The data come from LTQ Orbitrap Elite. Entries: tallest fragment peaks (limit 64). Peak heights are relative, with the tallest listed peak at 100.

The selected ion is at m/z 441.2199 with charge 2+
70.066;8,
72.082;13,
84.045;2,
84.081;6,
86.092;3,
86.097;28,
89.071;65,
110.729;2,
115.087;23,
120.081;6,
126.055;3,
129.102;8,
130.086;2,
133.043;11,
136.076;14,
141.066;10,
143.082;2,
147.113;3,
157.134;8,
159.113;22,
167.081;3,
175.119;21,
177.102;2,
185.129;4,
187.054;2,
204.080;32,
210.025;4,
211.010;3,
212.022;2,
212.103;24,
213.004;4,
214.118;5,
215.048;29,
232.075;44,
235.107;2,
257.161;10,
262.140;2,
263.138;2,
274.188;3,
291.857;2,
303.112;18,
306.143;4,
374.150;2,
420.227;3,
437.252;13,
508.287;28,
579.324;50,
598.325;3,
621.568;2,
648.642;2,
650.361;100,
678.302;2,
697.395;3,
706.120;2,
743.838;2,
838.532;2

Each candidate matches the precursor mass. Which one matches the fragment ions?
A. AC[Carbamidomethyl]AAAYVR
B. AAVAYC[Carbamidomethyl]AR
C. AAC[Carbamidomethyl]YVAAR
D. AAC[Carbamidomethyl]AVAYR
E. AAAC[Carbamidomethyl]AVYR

A
b and y ions with a match: 9 for A, 2 for B, 4 for C, 6 for D and 6 for E.

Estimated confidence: 0.99
Matched peaks: 72.082 -> immonium V, 115.087 -> internal AA-CO, 133.043 -> immonium C(cam), 136.076 -> immonium Y, 143.082 -> internal AA, 175.119 -> y1, 204.080 -> a2, 214.118 -> internal AAA, 232.075 -> b2, 235.107 -> internal AY, 257.161 -> y2-NH3, 263.138 -> internal YV, 274.188 -> y2, 303.112 -> b3, 306.143 -> internal AAY, 374.150 -> b4, 420.227 -> y3-NH3, 437.252 -> y3, 508.287 -> y4, 579.324 -> y5, 650.361 -> y6